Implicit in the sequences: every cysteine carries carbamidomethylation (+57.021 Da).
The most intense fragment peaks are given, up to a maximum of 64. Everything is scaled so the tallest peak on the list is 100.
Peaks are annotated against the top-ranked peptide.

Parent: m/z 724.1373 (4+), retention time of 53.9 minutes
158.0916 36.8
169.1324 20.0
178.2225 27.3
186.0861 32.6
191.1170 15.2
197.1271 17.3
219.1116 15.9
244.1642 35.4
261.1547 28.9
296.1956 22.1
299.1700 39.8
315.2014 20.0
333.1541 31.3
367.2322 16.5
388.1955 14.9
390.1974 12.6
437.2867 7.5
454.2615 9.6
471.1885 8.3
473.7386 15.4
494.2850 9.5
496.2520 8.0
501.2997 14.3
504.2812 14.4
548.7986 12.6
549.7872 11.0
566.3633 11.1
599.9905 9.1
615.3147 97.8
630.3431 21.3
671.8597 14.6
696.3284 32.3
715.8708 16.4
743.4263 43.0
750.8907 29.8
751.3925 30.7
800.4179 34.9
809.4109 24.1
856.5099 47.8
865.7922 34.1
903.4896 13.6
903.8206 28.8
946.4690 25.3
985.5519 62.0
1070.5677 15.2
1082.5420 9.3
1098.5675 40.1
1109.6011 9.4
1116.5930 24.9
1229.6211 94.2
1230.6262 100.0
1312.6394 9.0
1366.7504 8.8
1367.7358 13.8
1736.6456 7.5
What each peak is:
y4: 496.2520
y6: 696.3284
y7: 809.4109
y8: 946.4690
y8++: 473.7386
y11: 1229.6211
y11++: 615.3147
y12++: 671.8597
y14++: 750.8907
y15++: 800.4179
y24+++: 865.7922
y25+++: 903.4896
b2: 186.0861
b3: 299.1700
b10: 1098.5675
b10++: 549.7872
a2: 158.0916
a10: 1070.5677
int(PV-CO): 169.1324
int(PV): 197.1271
int(PVV): 296.1956
int(GIPV): 367.2322
int(PVVAS): 454.2615
y14++ M+1: 751.3925
y25+++ M+1: 903.8206
y11 M+1: 1230.6262
Assignment: NAIDFNRPGIPVVASLPSVHIAETYGR, probability 0.90
Explained intensity: 60%
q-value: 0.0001
From protein: Diglucosylglycerate octanoyltransferase (octT, A0R109)
Neutral mass: 2892.520 Da

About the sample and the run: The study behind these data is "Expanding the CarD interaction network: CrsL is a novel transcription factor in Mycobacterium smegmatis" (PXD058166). Derived from Mycolicibacterium smegmatis. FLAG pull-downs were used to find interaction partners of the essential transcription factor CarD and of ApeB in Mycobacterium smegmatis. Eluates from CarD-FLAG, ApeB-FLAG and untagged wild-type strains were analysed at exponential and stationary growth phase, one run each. Experimental condition: material: cells; genotype: ApeB-FLAG; treatment: anhydrotetracycline induction; dose: 10 ng/mL anhydrotetracycline; time: stationary phase (24 h); medium: Middlebrook 7H9 with 0.2% glycerol and 0.05% Tween 80; extract: anti-FLAG immunoprecipitation eluate. Digestion enzyme: trypsin. Spectra were acquired by HCD fragmentation; the instrument was Orbitrap Fusion Lumos.